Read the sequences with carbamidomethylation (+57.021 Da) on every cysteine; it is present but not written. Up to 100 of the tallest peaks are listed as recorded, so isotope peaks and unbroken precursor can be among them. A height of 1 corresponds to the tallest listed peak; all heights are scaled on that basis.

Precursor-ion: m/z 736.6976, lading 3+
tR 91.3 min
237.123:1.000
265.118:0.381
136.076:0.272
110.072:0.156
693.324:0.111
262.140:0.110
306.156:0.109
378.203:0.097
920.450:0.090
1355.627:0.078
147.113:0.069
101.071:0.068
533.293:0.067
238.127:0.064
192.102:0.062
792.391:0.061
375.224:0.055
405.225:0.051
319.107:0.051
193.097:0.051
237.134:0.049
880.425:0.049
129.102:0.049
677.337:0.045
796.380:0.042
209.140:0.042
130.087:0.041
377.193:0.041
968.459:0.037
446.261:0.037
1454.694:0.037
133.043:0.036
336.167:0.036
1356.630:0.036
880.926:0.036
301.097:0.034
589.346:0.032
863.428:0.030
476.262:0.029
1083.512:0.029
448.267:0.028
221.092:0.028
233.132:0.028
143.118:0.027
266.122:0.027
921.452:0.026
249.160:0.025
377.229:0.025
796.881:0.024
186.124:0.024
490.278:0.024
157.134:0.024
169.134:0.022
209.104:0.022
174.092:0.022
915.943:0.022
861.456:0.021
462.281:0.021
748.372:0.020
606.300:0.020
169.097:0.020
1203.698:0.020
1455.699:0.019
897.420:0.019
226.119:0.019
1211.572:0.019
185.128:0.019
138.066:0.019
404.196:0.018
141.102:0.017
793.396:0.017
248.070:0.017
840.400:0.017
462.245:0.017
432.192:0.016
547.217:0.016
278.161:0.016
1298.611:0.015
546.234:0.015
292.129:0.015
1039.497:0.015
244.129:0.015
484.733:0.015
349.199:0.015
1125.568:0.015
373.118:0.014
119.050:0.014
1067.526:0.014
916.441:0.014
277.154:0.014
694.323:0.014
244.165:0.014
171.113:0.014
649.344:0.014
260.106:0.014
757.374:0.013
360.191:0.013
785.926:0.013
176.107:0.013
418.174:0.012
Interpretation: TYLAPAHVGSGAYGAVCSAIDK (confident)
Formula: C97H150N26O31S; Calculated mass: 2207.0681 Da; Precursor mass error: +1.3 ppm; Bonds covered: 18 of 21; Protein's organism: Mus musculus; Order taken from the database: T1-Y2, P5-A6, G11-A12
Peak identities:
110.07 H immonium
129.10 y1-H2O
130.09 y1-NH3
133.04 C(cam) immonium
136.08 Y immonium
141.10 int AP-CO
143.12 int AV-CO
147.11 y1
157.13 int LA-CO
169.10 int AP
171.11 int AV
185.13 int LA
193.10 int YG-CO
209.10 int AH
209.14 int HV-CO
221.09 int YG
237.12 a2
237.13 int HV
238.13 a2 isotope
244.13 y2-H2O
248.07 int CS
249.16 int YL-CO
260.11 int VC
262.14 y2
265.12 b2
266.12 b2 isotope
277.15 int YL
292.13 int GAY
301.10 int CSA-H2O
306.16 int PAH
319.11 int CSA
360.19 b3-H2O
375.22 y3
377.19 int APAH
378.20 b3
405.23 int PAHV
418.17 int AVCS
432.19 int CSAI
446.26 y4
462.25 int PAHVG
533.29 y5
693.32 y6
694.32 y6 isotope
792.39 y7
793.40 y7 isotope
796.38 y16++
796.88 y16++ isotope
863.43 y8
880.43 y18++
880.93 y18++ isotope
915.94 y19++
916.44 y19++ isotope
920.45 y9
921.45 y9 isotope
1083.51 y10
1125.57 b12
1211.57 y12
1298.61 y13
1355.63 y14
1356.63 y14 isotope
1454.69 y15
1455.70 y15 isotope

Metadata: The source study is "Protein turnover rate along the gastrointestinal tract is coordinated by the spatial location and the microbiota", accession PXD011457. The sample is from Mus musculus. Recorded for this sample: fraction: SAX fraction pH 11. Protein cleavage by trypsin. The fragments were produced by HCD.